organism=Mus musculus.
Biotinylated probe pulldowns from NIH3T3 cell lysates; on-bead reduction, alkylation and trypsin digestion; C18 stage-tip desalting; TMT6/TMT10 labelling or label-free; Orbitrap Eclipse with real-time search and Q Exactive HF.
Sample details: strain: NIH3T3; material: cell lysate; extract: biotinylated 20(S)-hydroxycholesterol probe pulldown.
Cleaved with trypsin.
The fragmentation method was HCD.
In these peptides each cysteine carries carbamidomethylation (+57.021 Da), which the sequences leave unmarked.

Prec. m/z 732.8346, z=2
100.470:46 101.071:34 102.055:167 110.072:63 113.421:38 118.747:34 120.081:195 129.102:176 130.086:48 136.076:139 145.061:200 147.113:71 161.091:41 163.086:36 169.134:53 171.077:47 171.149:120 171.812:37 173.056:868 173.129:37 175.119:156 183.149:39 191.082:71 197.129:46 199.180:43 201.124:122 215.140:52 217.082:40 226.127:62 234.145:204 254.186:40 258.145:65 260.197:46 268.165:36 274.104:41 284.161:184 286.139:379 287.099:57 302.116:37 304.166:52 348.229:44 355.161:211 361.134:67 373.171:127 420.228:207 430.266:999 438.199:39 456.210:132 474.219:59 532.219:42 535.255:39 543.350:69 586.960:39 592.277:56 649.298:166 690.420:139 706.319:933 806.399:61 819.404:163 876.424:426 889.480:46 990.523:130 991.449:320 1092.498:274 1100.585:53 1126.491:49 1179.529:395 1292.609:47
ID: [Carbamyl]-EISTDGLGGGDCLK
Assignment confidence: 90%
Modified residues: carbamylation on the N-terminus | Formula: C58H97N17O25S | Precursor mass error: -1.1 ppm | Matched intensity: 62% | Bonds covered: 13 of 13 | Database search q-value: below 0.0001 | From protein: 1-acyl-sn-glycerol-3-phosphate acyltransferase alpha (Agpat1, O35083) | Protein's organism: Mus musculus
Fragment assignments: immonium E at 102.055 | y1-18 at 129.102 | y1-17 at 130.086 | a1 at 145.061 | y1 at 147.113 | b1 at 173.056 | internal IS-28 at 173.129 | internal IS at 201.124 | internal TD at 217.082 | a2 at 258.145 | y2 at 260.197 | internal TDG at 274.104 | b2 at 286.139 | internal GGGD at 287.099 | b3-18 at 355.161 | internal STDG at 361.134 | b3 at 373.171 | y3 at 420.228 | b4-18 at 456.210 | b4 at 474.219 | y4 at 535.255 | y5 at 592.277 | y6 at 649.298 | y7 at 706.319 | y8 at 819.404 | y9 at 876.424 | y10 at 991.449 | y11 at 1092.498 | y12 at 1179.529 | y13 at 1292.609